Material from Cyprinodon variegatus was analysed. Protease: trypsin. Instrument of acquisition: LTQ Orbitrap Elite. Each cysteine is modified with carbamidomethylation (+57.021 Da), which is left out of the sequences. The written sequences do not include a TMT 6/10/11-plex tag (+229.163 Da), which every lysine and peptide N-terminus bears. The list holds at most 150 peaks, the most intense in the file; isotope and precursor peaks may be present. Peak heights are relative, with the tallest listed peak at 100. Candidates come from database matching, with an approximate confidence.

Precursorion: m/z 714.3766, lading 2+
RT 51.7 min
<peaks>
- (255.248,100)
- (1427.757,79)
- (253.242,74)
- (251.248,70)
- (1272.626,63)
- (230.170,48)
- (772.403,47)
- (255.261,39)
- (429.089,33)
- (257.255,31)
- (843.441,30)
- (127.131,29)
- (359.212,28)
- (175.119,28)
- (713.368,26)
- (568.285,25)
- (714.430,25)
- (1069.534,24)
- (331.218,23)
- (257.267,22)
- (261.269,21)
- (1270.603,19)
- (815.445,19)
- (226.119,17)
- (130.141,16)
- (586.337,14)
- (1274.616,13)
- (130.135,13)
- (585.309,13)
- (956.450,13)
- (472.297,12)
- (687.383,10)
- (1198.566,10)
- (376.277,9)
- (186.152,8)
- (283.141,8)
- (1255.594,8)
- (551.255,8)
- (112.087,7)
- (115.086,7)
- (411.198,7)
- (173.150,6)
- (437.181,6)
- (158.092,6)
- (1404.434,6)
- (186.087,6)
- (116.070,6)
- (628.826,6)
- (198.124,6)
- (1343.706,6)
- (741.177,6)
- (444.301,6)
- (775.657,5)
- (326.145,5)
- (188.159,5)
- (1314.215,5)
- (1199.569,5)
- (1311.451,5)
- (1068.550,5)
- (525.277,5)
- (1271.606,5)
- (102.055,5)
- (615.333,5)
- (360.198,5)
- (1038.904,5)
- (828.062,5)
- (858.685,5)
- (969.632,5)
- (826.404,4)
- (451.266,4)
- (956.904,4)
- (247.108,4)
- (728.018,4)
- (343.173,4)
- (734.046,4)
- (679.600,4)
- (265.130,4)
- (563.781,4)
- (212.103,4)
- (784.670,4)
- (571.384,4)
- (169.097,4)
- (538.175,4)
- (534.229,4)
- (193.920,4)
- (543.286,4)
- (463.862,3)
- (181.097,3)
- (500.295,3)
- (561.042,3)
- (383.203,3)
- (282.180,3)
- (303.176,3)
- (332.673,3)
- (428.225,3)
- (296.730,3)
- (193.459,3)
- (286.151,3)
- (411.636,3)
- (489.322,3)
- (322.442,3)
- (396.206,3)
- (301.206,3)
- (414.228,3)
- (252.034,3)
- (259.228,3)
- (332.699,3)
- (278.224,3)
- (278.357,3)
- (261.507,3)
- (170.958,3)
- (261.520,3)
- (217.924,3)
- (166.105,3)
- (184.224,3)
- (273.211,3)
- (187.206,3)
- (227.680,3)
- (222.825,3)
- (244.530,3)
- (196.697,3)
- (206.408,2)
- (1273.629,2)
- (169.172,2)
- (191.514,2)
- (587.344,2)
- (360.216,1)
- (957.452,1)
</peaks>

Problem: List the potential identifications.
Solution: ELNEGAPQGQR
Confidence: 0.99

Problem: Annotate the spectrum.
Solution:
  175.119 y1
  303.176 y2
  360.198 y3
  585.309 y5
  956.450 y9
  1069.534 y10
  359.212 b1
  472.297 b2
  586.337 b3
  772.403 b5
  843.441 b6
  1068.550 b8
  158.092 y1-NH3
  286.151 y2-NH3
  343.173 y3-NH3
  568.285 y5-NH3
  826.404 b6-NH3
  331.218 a1
  444.301 a2
  815.445 a6
  226.119 internal GAP
  283.141 internal PQG
  411.198 internal PQGQ
  102.055 immonium E
  112.087 immonium R-NH3
  230.170 tag ion
  127.131 tag reporter
  130.135 tag reporter
  130.141 tag reporter
  360.216 b1 M+1
  587.344 b3 M+1
  957.452 y9 M+1

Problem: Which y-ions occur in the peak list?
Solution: y1, y2, y3, y5, y9 and y10.

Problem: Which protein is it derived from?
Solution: Phospholipase A2-activating protein (A0A3Q2D3U2), residues 557 to 567 (not unique: other genes encoding it, 1).